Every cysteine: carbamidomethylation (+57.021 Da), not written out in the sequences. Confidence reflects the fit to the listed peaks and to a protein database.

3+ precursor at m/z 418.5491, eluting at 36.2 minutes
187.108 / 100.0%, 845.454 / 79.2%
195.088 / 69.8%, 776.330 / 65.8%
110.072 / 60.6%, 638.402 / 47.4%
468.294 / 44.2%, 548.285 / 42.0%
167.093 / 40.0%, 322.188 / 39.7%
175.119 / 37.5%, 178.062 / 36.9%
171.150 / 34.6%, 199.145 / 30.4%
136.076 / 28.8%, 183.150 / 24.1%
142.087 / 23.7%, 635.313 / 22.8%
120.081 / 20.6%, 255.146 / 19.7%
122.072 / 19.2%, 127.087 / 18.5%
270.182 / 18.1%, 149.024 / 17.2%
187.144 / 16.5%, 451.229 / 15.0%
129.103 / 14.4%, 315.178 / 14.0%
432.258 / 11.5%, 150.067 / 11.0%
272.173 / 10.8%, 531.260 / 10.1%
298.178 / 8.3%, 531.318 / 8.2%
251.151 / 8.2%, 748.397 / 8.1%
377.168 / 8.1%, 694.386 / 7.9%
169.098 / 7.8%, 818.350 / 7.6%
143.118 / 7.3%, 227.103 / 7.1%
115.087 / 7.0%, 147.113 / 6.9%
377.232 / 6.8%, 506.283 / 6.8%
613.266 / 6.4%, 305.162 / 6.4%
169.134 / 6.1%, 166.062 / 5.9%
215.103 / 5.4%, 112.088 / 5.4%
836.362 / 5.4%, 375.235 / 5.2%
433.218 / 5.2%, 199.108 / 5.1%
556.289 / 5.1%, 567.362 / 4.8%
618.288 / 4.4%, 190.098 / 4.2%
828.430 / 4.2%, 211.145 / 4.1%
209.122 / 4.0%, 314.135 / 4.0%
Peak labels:
175.119	y1+
322.188	y2+
451.229	y3+
548.285	y4+
635.313	y5+
748.397	y6+
845.454	y7+
215.103	b2+
305.162	y2-NH3+
433.218	y3-H2O+
531.260	y4-NH3+
618.288	y5-NH3+
828.430	y7-NH3+
187.108	a2+
298.178	internal PIS
314.135	internal SPE
110.072	imm(H)
112.088	imm(R-NH3)
120.081	imm(F)
Call: DVGHPISPEFR
Certainty: high
PTMs: none
Monoisotopic mass: 1252.6200 Da
Precursor mass error: +4.3 ppm
Matched intensity: 39%
Protein match: Putative septation protein SpoVG (spoVG, A0A0B7GSD7)
Order not fixed by the main ion series: D1-V2, G3-H4
Probable second peptide in the scan: VVAVPVPR (2+, m/z 418.77): b2+ 199.145, b3+ 270.182, y2+ 272.173, y4+ 468.294, y5+ 567.362, y6+ 638.402

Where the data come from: Experimental condition: material: cell pellet. Digestion protease: trypsin. Mass spectrometer used: Q Exactive.